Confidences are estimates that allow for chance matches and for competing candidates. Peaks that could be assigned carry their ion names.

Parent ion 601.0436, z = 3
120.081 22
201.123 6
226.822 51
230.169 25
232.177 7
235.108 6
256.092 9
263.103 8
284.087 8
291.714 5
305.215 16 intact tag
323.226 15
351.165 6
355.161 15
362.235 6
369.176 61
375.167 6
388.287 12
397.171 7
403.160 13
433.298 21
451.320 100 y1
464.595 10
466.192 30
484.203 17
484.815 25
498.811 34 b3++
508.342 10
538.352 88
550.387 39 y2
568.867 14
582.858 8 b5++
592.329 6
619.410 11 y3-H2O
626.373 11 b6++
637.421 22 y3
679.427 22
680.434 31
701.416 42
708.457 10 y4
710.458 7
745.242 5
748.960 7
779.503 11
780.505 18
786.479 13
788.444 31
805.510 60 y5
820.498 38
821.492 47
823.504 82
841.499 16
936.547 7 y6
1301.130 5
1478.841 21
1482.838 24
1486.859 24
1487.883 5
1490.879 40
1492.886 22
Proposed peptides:
1. (tmtpro)-QK(tmtpro)MPASVK(tmtpro), high
Elemental formula: C62[13C]21H144N14[15N]6O20S
Theoretical neutral mass: 1800.1113 Da
Mass error: -1.3 ppm
Matched intensity: 24%
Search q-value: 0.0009
Measured neutral mass: 1800.109 Da
Order taken from the database: Q1-K2

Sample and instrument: Digestion was done with trypsin. Instrument used: Orbitrap Fusion Lumos.